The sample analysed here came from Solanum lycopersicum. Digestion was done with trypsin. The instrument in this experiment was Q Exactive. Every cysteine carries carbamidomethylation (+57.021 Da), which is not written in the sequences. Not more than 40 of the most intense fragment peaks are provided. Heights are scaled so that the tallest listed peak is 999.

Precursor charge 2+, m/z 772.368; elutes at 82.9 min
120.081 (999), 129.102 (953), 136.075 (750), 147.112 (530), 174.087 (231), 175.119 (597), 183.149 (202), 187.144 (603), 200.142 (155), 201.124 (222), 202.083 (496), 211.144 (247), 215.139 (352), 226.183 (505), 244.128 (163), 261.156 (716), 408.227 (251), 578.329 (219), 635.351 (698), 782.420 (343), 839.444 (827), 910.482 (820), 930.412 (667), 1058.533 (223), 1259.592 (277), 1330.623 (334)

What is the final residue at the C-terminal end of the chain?
Residue: lysine (K).

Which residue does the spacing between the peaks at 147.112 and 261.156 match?
It works out to 114.044, which fits asparagine (N) (residue mass 114.043).

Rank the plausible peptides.
NSNGGGFAGFGGLFNK (99%)

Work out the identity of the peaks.
y1 +K 147.112, y2 +N 261.156, y3 +F 408.227, y5 +GL 578.329, y6 +G 635.351, y7 +F 782.420, y8 +G 839.444, y9 +A 910.482, b2 +NS 202.083, y1-H2O 129.102, y2-NH3 244.128, a2 174.087, imm F 120.081

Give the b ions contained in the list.
b2.

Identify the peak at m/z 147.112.
The peak at m/z 147.112 comes from y1, that is, the last residue (K), charge 1+.